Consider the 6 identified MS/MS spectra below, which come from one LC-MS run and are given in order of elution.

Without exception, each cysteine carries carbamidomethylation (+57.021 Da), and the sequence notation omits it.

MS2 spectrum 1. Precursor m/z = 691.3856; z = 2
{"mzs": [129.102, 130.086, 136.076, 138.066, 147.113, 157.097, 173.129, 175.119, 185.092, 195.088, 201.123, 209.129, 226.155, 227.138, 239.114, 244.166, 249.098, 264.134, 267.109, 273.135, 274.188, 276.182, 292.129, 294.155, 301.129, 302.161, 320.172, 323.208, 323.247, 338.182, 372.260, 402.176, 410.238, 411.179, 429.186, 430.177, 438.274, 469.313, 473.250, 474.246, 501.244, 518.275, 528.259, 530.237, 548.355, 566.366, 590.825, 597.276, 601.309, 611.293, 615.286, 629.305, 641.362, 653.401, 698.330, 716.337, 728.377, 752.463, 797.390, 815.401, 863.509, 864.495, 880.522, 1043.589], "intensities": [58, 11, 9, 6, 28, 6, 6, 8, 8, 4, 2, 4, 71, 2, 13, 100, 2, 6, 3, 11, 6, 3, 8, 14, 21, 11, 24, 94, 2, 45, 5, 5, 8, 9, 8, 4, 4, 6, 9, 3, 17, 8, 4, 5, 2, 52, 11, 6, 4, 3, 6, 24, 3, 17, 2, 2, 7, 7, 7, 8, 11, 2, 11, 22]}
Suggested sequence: VTHYQVSPPKPK selected as M+1
Certainty: 99%
Not ruled out: none close
Calculated mass: 1379.7561 Da
Bond coverage: 10 of 11
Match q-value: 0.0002
Precursor neutral mass: 1380.757 Da (M+1 peak)
Ion assignments:
m/z 244.166: y2
m/z 323.208: int. PPK
m/z 226.155: y2-H2O
m/z 129.102: y1-H2O
m/z 566.366: y5
m/z 338.182: b3
m/z 147.113: y1
m/z 320.172: b3-H2O
m/z 629.305: b5
m/z 1043.589: y9
m/z 301.129: int. HY
m/z 653.401: y6
m/z 501.244: b4
m/z 239.114: int. TH
m/z 273.135: int. HY-CO
m/z 880.522: y8
m/z 590.825: y10^2
m/z 130.086: y1-NH3
m/z 863.509: y8-NH3
m/z 473.250: a4
m/z 136.076: imm. Y
m/z 410.238: int. SPPK
m/z 292.129: int. YQ
m/z 185.092: int. SP
m/z 429.186: int. HYQ
m/z 815.401: b7
m/z 752.463: y7
m/z 797.390: b7-H2O
m/z 728.377: b6
m/z 469.313: y4
m/z 157.097: int. SP-CO
m/z 264.134: int. YQ-CO
m/z 173.129: a2
m/z 530.237: int. THYQ
m/z 372.260: y3
m/z 402.176: int. THY
m/z 601.309: a5
m/z 528.259: int. HYQV
m/z 611.293: b5-H2O
m/z 201.123: b2
m/z 227.138: y2-NH3

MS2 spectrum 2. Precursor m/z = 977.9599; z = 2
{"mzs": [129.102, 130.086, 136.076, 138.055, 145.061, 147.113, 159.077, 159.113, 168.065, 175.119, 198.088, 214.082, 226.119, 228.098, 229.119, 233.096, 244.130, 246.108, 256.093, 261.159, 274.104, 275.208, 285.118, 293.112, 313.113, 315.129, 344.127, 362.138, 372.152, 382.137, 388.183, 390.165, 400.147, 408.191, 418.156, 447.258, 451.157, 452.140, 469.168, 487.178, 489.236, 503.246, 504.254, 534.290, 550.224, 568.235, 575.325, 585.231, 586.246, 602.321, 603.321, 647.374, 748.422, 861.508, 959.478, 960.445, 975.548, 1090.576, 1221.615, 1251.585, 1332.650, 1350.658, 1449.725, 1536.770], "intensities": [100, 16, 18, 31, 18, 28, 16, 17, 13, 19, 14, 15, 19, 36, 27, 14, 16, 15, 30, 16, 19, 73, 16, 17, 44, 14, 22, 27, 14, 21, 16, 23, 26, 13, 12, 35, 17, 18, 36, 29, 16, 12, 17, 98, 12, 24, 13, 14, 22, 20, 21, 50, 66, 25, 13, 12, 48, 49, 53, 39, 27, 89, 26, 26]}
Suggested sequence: DGTGSSVEMDNLTLSGDKK selected as M+1
Certainty: 99%
Not ruled out: none close
Calculated mass: 1952.8997 Da
Bond coverage: 14 of 18
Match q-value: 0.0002
Precursor neutral mass: 1953.905 Da (M+1 peak)
Ion assignments:
m/z 129.102: y1-H2O
m/z 534.290: y5
m/z 1350.658: y12
m/z 275.208: y2
m/z 748.422: y7
m/z 1221.615: y11
m/z 647.374: y6
m/z 1090.576: y10
m/z 975.548: y9
m/z 313.113: b4-H2O
m/z 447.258: y4
m/z 256.093: b3-H2O
m/z 487.178: b6-H2O
m/z 147.113: y1
m/z 229.119: int. VE
m/z 1332.650: y12-H2O
m/z 400.147: b5-H2O
m/z 1536.770: y14
m/z 1449.725: y13
m/z 861.508: y8
m/z 390.165: a5
m/z 586.246: b7-H2O
m/z 274.104: b3
m/z 145.061: a2
m/z 159.077: int. GT
m/z 130.086: y1-NH3
m/z 244.130: int. DK
m/z 388.183: int. SGDK
m/z 246.108: a3
m/z 418.156: b5

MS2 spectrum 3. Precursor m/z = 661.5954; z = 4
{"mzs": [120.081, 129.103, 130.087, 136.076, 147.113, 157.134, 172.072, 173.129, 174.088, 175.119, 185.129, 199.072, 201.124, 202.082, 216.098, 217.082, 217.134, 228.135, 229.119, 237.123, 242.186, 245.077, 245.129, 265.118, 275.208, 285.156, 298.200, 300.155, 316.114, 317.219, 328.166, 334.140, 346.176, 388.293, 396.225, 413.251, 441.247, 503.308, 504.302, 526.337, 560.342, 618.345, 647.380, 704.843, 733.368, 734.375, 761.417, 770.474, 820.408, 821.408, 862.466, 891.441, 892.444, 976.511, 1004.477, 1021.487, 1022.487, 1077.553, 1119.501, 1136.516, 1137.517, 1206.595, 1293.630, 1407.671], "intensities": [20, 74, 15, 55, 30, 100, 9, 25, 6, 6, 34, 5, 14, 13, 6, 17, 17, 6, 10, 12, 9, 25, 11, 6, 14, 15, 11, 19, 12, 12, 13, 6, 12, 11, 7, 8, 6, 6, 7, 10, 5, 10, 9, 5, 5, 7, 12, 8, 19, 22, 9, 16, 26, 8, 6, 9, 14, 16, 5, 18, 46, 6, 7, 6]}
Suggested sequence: LKNGIPFTYSINSETNTNSGDIKK selected as M+2
Certainty: 99%
Not ruled out: none close
Calculated mass: 2640.3395 Da
Bond coverage: 15 of 23
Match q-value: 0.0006
Precursor neutral mass: 2642.352 Da (M+2 peak)
Ion assignments:
m/z 129.103: y1-H2O
m/z 136.076: imm. Y
m/z 147.113: y1
m/z 120.081: imm. F
m/z 1077.553: y10
m/z 130.087: y1-NH3
m/z 285.156: int. NGI
m/z 275.208: y2
m/z 328.166: int. PFT-H2O
m/z 761.417: y7
m/z 346.176: int. PFT
m/z 388.293: y3
m/z 526.337: b5
m/z 647.380: y6
m/z 242.186: b2
m/z 862.466: y8
m/z 413.251: b4
m/z 976.511: y9
m/z 396.225: b4-NH3
m/z 1293.630: y12
m/z 1407.671: y13
m/z 1206.595: y11
m/z 560.342: y5

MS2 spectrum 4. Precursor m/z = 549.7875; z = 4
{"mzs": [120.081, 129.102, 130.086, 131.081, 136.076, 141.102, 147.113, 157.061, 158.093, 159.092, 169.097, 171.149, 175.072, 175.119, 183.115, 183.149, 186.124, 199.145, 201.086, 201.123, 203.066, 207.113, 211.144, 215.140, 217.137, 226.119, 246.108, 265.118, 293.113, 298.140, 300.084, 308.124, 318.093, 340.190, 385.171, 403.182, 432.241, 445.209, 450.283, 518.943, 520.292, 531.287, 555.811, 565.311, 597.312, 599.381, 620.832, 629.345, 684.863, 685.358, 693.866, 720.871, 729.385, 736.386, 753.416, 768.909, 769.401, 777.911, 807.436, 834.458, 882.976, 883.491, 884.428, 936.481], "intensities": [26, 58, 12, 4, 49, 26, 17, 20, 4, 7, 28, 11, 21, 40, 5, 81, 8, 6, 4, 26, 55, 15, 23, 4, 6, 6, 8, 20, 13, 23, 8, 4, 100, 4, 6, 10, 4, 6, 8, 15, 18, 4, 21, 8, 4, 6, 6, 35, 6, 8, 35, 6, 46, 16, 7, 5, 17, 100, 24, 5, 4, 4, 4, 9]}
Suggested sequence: SDDIPLPAEFAGTKPNPNRR selected as M+1
Certainty: 99%
Not ruled out: none close
Calculated mass: 2194.1131 Da
Bond coverage: 12 of 19
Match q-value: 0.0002
Precursor neutral mass: 2195.121 Da (M+1 peak)
Ion assignments:
m/z 318.093: b3
m/z 777.911: y14^2
m/z 183.149: int. IP-CO
m/z 203.066: b2
m/z 729.385: y13^2
m/z 175.119: y1
m/z 629.345: y11^2
m/z 693.866: y12^2
m/z 169.097: int. PA
m/z 120.081: imm. F
m/z 141.102: int. PA-CO
m/z 298.140: int. PAE
m/z 211.144: int. IP
m/z 555.811: y10^2
m/z 175.072: a2
m/z 520.292: y9^2
m/z 769.401: y14-NH3^2
m/z 736.386: y6-NH3
m/z 518.943: y14^3
m/z 685.358: y12-NH3^2
m/z 300.084: b3-H2O
m/z 753.416: y6
m/z 720.871: y13-NH3^2
m/z 620.832: y11-NH3^2
m/z 445.209: int. PAEF
m/z 684.863: y12-H2O^2
m/z 834.458: y15^2
m/z 768.909: y14-H2O^2
m/z 158.093: y1-NH3
m/z 882.976: y16^2
m/z 201.086: int. AE

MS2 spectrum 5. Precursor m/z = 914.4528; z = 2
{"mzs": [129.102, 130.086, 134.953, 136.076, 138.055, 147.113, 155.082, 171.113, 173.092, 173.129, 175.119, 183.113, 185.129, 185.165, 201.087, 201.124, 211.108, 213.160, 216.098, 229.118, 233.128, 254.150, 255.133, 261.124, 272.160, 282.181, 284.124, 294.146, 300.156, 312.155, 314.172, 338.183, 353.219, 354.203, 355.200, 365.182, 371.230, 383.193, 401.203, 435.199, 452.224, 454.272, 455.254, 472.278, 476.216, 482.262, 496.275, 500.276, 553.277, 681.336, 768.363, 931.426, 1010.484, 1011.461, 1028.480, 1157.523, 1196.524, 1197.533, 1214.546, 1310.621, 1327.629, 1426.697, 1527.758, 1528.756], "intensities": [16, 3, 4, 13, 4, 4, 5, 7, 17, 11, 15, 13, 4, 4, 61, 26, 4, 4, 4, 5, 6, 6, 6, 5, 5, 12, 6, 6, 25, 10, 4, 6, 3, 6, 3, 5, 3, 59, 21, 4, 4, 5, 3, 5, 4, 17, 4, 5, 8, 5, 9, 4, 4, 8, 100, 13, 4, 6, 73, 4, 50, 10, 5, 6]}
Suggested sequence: AEVTVLGEPYSQTNYR selected as M+1
Certainty: 99%
Not ruled out: none close
Calculated mass: 1825.8846 Da
Bond coverage: 14 of 15
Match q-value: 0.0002
Precursor neutral mass: 1826.891 Da (M+1 peak)
Ion assignments:
m/z 1028.480: y8
m/z 1214.546: y10
m/z 201.087: b2
m/z 383.193: b4-H2O
m/z 1327.629: y11
m/z 201.124: int. VT
m/z 300.156: b3
m/z 401.203: b4
m/z 482.262: b5-H2O
m/z 173.092: a2
m/z 175.119: y1
m/z 136.076: imm. Y
m/z 1157.523: y9
m/z 183.113: int. VT-H2O
m/z 173.129: int. VT-CO
m/z 1426.697: y12
m/z 768.363: y6
m/z 1011.461: y8-NH3
m/z 553.277: y4
m/z 171.113: int. LG
m/z 284.124: int. GEP
m/z 338.183: y2
m/z 1197.533: y10-H2O 13C
m/z 1528.756: y13 13C
m/z 233.128: int. PY-CO
m/z 261.124: int. PY
m/z 229.118: int. EV
m/z 472.278: a5
m/z 500.276: b5
m/z 1527.758: y13
m/z 681.336: y5
m/z 272.160: a3
m/z 435.199: y3-NH3
m/z 476.216: int. PYSQ
m/z 211.108: int. EV-H2O
m/z 452.224: y3
m/z 213.160: int. VL
m/z 216.098: int. SQ
m/z 1196.524: y10-H2O
m/z 931.426: y7
m/z 185.165: int. VL-CO
m/z 371.230: int. TVLG

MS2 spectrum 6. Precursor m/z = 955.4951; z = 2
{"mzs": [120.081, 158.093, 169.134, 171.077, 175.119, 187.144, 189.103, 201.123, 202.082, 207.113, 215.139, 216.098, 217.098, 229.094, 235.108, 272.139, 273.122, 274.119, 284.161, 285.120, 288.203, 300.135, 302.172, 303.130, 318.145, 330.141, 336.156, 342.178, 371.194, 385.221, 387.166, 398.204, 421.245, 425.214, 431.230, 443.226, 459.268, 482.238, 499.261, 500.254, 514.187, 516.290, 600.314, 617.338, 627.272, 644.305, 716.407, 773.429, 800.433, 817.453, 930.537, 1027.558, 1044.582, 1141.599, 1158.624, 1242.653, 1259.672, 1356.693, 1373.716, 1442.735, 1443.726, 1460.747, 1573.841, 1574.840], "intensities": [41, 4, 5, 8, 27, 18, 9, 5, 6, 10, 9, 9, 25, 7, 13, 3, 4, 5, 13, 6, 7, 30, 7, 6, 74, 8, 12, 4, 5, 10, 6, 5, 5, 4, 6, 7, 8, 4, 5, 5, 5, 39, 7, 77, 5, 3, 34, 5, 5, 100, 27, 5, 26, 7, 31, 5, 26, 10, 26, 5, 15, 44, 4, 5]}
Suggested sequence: FSTLSNTNNITVTGGNLR selected as M+1
Certainty: 99%
Not ruled out: none close
Calculated mass: 1907.9701 Da
Bond coverage: 15 of 17
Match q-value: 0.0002
Precursor neutral mass: 1908.976 Da (M+1 peak)
Ion assignments:
m/z 817.453: y8
m/z 617.338: y6
m/z 318.145: b3-H2O
m/z 1460.747: y14
m/z 120.081: imm. F
m/z 516.290: y5
m/z 716.407: y7
m/z 1158.624: y11
m/z 930.537: y9
m/z 175.119: y1
m/z 1373.716: y13
m/z 1259.672: y12
m/z 1044.582: y10
m/z 217.098: b2-H2O
m/z 187.144: int. TL-CO
m/z 1443.726: y14-NH3
m/z 235.108: b2
m/z 284.161: int. STL-H2O
m/z 336.156: b3
m/z 1356.693: y13-NH3
m/z 207.113: a2
m/z 385.221: y3-NH3
m/z 215.139: int. TL
m/z 216.098: int. NT
m/z 459.268: y4
m/z 330.141: int. NTN
m/z 288.203: y2
m/z 600.314: y6-NH3
m/z 229.094: int. NN
m/z 302.172: int. STL
m/z 1141.599: y11-NH3
m/z 443.226: int. TNNI
m/z 431.230: b4-H2O
m/z 202.082: int. SN
m/z 303.130: int. SNT
m/z 285.120: int. SNT-H2O
m/z 1027.558: y10-NH3
m/z 1442.735: y14-H2O
m/z 201.123: int. LS
m/z 800.433: y8-NH3
m/z 499.261: y5-NH3
m/z 1574.840: y15 13C
m/z 1242.653: y12-NH3
m/z 1573.841: y15
m/z 158.093: y1-NH3
m/z 342.178: int. NNI

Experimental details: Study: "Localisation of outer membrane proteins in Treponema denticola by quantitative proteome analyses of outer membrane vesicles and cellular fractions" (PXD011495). Organism: Treponema denticola ATCC 35405. SDS-PAGE for 6 min, in-gel trypsin digestion, Orbitrap (Q Exactive) LC-MS/MS, label-free quantification with MaxQuant. Conditions of this sample: strain: ATCC 35405. Proteolysis: trypsin. How were the spectra acquired? On Q Exactive, using HCD.